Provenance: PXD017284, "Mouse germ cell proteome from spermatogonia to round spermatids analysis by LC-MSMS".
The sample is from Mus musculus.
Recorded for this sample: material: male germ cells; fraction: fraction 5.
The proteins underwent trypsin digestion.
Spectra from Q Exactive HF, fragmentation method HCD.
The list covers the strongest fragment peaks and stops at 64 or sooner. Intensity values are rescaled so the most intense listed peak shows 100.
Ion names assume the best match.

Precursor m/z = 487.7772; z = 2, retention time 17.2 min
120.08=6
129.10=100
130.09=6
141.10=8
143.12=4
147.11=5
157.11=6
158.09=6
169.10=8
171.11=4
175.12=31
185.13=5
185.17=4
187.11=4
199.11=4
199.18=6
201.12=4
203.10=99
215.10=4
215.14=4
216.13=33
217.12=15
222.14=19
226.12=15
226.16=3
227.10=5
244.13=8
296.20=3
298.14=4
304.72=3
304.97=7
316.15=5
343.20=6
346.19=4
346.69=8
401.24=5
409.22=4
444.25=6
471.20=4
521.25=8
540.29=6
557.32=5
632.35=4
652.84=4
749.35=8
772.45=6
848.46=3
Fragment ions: y2 +PS (203.10), y6 (632.35), b2 +KD (244.13), b3 +V (343.20), b4 +T (444.25), b5 +L (557.32), b7 +SK (772.45), b2-18 (226.12), b2-17 (227.10), a2 (216.13), int(DVT-18) (298.14), int(DVT) (316.15), int(VTLS) (401.24)
Peptide: KDVTLSKPS [high]
Mods: none
Chemical formula: C42H75N11O15
Explained intensity: 39%
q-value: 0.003
Source protein: Zinc finger CCCH domain-containing protein 4 (Zc3h4, Q6ZPZ3)
Organism: Mus musculus
Specificity: one end was not made by the enzyme
Residues whose order the peaks leave open: K1-D2, S6-K7, P8-S9